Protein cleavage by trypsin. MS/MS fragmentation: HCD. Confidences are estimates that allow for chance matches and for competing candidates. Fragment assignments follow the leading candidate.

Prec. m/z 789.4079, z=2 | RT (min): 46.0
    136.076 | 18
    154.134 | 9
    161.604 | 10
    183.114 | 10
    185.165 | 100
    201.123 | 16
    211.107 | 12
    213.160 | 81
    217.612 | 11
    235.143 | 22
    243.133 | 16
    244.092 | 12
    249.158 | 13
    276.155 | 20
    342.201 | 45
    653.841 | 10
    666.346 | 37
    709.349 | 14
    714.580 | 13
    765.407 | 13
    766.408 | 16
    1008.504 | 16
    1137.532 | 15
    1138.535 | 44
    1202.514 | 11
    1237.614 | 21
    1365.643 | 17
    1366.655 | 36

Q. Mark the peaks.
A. [(276.155, "y2"), (666.346, "y5"), (765.407, "y6"), (1008.504, "y8"), (1137.532, "y9"), (1365.643, "y11"), (213.160, "b2"), (342.201, "b3"), (185.165, "a2"), (243.133, "LE internal"), (244.092, "EN internal"), (136.076, "Imm-Y")]

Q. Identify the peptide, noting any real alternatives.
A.
#1 VLEVENEVNYLEK	firm

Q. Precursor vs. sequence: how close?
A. Taking 789.4065 as the calculated m/z, the error equals +1.8 ppm.

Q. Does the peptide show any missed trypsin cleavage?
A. Missed sites: 0.

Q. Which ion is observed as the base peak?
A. The peak at m/z 185.165 is the ion a2, which here means the first 2 residues (VL), charge 1+, minus CO.

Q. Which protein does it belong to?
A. Sodium:phosphate symporter (CD630_17290, Q186T5), residues 476 to 488.